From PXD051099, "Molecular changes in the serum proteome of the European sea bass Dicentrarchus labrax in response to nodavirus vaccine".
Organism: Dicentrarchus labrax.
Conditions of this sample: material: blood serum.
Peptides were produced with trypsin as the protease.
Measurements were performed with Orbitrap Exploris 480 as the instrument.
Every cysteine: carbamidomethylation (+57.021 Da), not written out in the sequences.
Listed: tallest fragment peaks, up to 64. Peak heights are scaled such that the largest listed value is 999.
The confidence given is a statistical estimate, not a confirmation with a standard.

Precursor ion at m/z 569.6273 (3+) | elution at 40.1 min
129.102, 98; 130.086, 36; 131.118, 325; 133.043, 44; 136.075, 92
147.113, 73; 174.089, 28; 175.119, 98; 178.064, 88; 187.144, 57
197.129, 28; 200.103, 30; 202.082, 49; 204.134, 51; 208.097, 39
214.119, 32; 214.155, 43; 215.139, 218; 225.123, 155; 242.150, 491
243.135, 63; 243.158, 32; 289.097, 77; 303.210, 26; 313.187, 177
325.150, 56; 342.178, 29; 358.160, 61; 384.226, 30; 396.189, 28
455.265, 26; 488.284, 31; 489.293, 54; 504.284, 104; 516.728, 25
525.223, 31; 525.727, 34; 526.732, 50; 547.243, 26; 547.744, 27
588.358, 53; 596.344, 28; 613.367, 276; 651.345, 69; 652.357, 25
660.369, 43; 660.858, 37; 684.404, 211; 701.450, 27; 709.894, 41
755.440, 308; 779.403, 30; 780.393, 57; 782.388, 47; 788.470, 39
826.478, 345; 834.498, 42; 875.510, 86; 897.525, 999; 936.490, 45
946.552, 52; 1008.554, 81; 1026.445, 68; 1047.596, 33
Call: CQVGSGATASSLVWKR
How sure: 0.90
PTMs: only the fixed ones
Formula: C72H119N23O23S
Calculated mass: 1705.8570 Da
Mass error: +1.8 ppm
Cleavages seen: 11 of 15
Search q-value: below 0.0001
Protein's organism: Dicentrarchus labrax
Precursor neutral mass: 1705.860 Da
Identified fragments:
129.102, 98 [?]; 130.086, 36 [?]; 131.118, 325 [?]; 133.043, 44 [a1]; 136.075, 92 [?]
147.113, 73 [?]; 174.089, 28 [?]; 175.119, 98 [y1]; 178.064, 88 [?]; 187.144, 57 [?]
197.129, 28 [?]; 200.103, 30 [?]; 202.082, 49 [?]; 204.134, 51 [?]; 208.097, 39 [?]
214.119, 32 [?]; 214.155, 43 [?]; 215.139, 218 [?]; 225.123, 155 [?]; 242.150, 491 [?]
243.135, 63 [?]; 243.158, 32 [?]; 289.097, 77 [b2]; 303.210, 26 [y2]; 313.187, 177 [?]
325.150, 56 [?]; 342.178, 29 [?]; 358.160, 61 [?]; 384.226, 30 [?]; 396.189, 28 [?]
455.265, 26 [?]; 488.284, 31 [?]; 489.293, 54 [y3]; 504.284, 104 [?]; 516.728, 25 [?]
525.223, 31 [?]; 525.727, 34 [?]; 526.732, 50 [?]; 547.243, 26 [?]; 547.744, 27 [?]
588.358, 53 [y4]; 596.344, 28 [?]; 613.367, 276 [?]; 651.345, 69 [y13-H2O^2]; 652.357, 25 [?]
660.369, 43 [y13^2]; 660.858, 37 [?]; 684.404, 211 [?]; 701.450, 27 [y5]; 709.894, 41 [y14^2]
755.440, 308 [?]; 779.403, 30 [?]; 780.393, 57 [?]; 782.388, 47 [?]; 788.470, 39 [y6]
826.478, 345 [?]; 834.498, 42 [?]; 875.510, 86 [y7]; 897.525, 999 [?]; 936.490, 45 [?]
946.552, 52 [y8]; 1008.554, 81 [?]; 1026.445, 68 [?]; 1047.596, 33 [y9]
Probably mixed in: LQAAAAPLVER, charge 2, m/z 569.83; its peaks: b2 242.150, b3 313.187, b4 384.226, y5 613.367, y6 684.404, y7 755.440, y8 826.478